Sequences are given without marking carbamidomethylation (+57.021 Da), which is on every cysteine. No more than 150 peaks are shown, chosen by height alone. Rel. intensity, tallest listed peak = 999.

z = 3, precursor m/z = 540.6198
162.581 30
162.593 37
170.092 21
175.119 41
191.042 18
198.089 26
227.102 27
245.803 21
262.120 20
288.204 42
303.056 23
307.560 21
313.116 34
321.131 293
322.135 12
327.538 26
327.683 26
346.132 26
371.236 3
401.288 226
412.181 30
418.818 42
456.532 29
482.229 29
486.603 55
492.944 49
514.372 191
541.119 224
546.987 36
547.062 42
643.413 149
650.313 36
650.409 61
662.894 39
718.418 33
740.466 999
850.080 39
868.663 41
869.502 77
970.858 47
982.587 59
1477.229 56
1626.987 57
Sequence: S[+79.9663]QDVKLEPEILLR (secure, 99%)
Chemical formula: C68H119N18O25P; Calculated mass: 1618.8331 Da; Precursor error: +2.7 ppm; Cleavages seen: 9 of 12; Specificity: one end was not made by the enzyme; Residues the ladder does not order: S1-Q2, D3-K5
Peak assignments: 175.12 (y1), 288.20 (y2), 401.29 (y3), 514.37 (y4), 643.41 (y5), 740.47 (y6), 869.50 (y7), 982.59 (y8), 662.89 (y11++), 718.42 (y12-NH3++), 198.09 (b2-H3PO4), 313.12 (b3-H3PO4), 412.18 (b4-H3PO4), 227.10 (internal-EP)

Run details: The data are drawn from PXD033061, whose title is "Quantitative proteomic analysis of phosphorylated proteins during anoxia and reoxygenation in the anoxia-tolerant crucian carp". The sample was sourced from Carassius carassius. Conditions of this sample: material: brain; extract: phosphopeptides (TiO2 enrichment). Cleavage enzyme: trypsin. What were the spectra measured on? Q Exactive.